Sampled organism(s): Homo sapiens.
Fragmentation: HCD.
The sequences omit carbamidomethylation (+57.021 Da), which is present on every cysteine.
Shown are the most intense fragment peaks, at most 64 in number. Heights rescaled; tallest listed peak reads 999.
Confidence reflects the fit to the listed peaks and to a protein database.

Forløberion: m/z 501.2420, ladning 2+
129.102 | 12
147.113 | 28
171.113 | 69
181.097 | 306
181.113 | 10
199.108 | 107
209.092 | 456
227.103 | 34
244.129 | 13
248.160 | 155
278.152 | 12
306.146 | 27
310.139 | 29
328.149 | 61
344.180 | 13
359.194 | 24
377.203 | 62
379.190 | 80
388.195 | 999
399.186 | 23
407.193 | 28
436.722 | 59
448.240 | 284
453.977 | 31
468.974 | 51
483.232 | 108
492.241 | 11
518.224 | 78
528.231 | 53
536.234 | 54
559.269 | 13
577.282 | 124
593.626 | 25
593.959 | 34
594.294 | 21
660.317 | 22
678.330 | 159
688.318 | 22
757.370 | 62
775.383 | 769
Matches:
1. EPPTEAETK (secure)
Modifications: none | Chemical formula: C42H68N10O18 | Intensity explained: 82% | Bond coverage: 8 of 8 | Species: Homo sapiens | Observed mass: 1000.469 Da
Peak identities: {"y1": 147.113, "y2": 248.160, "y3": 377.203, "y4": 448.240, "y5": 577.282, "y6": 678.330, "y7": 775.383, "y7^2": 388.195, "y8^2": 436.722, "b2": 227.103, "y1-H2O": 129.102, "y3-H2O": 359.194, "y5-H2O": 559.269, "y6-H2O": 660.317, "y7-H2O": 757.370, "y7-H2O^2": 379.190, "b2-H2O": 209.092, "b3-H2O": 306.146, "b4-H2O": 407.193, "b5-H2O": 536.234, "a2": 199.108, "precursor-H2O^2": 492.241, "internal-PTE-H2O": 310.139, "internal-PTE": 328.149, "internal-PTEA": 399.186, "internal-PTEAE": 528.231}